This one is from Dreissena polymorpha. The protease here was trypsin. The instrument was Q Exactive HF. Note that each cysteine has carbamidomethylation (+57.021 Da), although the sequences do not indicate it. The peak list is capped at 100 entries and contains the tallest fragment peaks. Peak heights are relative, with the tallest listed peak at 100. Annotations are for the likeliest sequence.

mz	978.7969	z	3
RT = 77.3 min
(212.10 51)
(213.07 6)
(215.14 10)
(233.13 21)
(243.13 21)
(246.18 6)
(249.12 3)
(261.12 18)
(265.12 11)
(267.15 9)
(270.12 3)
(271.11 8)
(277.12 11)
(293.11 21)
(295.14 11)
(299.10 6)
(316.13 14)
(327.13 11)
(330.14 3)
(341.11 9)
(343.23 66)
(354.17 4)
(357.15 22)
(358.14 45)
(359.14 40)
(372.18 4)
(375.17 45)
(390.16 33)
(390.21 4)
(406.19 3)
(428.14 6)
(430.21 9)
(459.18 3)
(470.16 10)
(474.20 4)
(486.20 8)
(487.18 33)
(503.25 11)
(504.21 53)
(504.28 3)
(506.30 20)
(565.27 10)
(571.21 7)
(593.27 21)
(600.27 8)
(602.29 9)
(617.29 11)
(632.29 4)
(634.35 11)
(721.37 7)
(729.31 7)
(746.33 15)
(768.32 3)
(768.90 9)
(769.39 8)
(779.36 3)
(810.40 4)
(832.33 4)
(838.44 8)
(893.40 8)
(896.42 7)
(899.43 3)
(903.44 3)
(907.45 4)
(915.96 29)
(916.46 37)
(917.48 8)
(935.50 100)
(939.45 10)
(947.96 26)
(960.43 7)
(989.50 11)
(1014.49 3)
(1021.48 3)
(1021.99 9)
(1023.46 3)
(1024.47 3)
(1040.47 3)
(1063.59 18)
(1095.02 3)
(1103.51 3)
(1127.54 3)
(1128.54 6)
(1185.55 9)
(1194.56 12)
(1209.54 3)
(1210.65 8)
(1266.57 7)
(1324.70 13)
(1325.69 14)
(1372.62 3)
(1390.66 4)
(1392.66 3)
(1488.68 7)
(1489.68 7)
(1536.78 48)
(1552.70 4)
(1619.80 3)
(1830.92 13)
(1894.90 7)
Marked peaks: 212.10 [b2], 215.14 [internal EI-CO], 233.13 [internal PY-CO], 243.13 [internal EI], 246.18 [y2], 249.12 [internal EF-CO], 261.12 [internal PY], 265.12 [internal YE-CO], 277.12 [internal EF], 293.11 [internal YE], 327.13 [internal PDN], 343.23 [y3], 354.17 [internal EIE-H2O], 357.15 [b3-H2O], 358.14 [b3-NH3], 359.14 [internal PNM[Oxidation]], 372.18 [internal EIE], 375.17 [b3], 390.21 [internal NFK], 406.19 [internal YEI], 430.21 [internal PGFGA], 474.20 [internal PDNF], 486.20 [b4-H2O], 487.18 [b4-NH3], 503.25 [internal PYEI], 504.21 [b4], 506.30 [y4], 571.21 [internal PNM[Oxidation]PD], 593.27 [internal PGFGAY], 600.27 [b5-NH3], 602.29 [internal PDNFK], 617.29 [b5], 632.29 [internal PYEIE], 634.35 [y6], 729.31 [b6-NH3], 746.33 [b6], 768.90 [y14++], 779.36 [internal PYEIEF], 838.44 [y8], 893.40 [b7], 899.43 [y16++], 915.96 [y17-CH4SO++], 916.46 [y17-CH4SO++ isotope], 935.50 [y9], 939.45 [y17-NH3++], 947.96 [y17++], 989.50 [y18-CH4SO++], 1021.48 [y18++], 1040.47 [b8], 1063.59 [y10], 1095.02 [y19++], 1210.65 [y11], 1324.70 [y12], 1536.78 [y14], 1830.92 [y17-CH4SO], 1894.90 [y17]
Candidate: NPYEIEFFPNM[Oxidation]PDNFKPGFGAYPVK [0.99]
Precursor mass error: -1.6 ppm; Explained intensity: 77%; Bond coverage: 18 of 24; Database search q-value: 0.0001; Protein's organism: Dreissena polymorpha; Precursor neutral mass: 2933.369 Da